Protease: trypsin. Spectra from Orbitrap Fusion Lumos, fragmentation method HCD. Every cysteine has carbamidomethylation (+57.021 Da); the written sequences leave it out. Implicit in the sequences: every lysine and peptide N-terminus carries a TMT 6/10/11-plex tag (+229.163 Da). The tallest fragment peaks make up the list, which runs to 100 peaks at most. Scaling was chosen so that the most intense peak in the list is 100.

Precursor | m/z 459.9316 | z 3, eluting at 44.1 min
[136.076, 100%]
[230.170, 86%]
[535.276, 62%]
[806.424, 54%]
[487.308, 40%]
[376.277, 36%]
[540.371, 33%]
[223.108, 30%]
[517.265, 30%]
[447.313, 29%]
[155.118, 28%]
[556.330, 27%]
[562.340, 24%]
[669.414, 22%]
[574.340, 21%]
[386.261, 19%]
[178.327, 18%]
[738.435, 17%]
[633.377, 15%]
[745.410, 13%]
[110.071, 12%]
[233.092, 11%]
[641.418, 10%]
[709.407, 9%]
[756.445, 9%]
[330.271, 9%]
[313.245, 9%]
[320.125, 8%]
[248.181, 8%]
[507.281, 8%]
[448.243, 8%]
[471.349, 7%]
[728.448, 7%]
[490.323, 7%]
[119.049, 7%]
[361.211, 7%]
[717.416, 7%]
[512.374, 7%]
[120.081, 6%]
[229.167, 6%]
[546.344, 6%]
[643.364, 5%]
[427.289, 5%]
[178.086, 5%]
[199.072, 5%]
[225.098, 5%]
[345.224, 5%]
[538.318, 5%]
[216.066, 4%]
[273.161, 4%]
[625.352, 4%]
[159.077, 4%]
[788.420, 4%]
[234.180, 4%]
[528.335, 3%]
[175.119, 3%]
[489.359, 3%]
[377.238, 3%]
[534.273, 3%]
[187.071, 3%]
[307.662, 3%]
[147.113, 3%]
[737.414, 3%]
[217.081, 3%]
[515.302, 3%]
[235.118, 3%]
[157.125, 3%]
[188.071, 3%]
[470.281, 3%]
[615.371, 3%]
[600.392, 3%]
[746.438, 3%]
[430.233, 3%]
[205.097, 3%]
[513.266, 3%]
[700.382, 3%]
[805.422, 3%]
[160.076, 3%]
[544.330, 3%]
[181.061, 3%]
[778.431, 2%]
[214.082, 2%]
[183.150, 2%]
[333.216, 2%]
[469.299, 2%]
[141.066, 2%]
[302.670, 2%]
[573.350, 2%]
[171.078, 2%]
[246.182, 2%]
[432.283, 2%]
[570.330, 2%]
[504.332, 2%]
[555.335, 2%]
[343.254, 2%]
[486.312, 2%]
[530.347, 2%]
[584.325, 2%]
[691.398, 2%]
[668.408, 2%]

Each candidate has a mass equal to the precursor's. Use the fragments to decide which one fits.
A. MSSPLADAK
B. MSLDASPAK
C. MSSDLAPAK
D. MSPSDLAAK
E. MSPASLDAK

Pick A, MSSPLADAK. The counts of b and y ions that match are 8 for A, 4 for B, 5 for C, 4 for D and 5 for E.

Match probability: 99%
Identified fragments:
376.277  y1
447.313  y2
562.340  y3
633.377  y4
361.211  b1
448.243  b2
535.276  b3
745.410  b5
544.330  y3-H2O
273.161  y3-NH3^2
615.371  y4-H2O
728.448  y5-H2O
430.233  b2-H2O
517.265  b3-H2O
333.216  a1
507.281  a3
717.416  a5
230.170  whole tag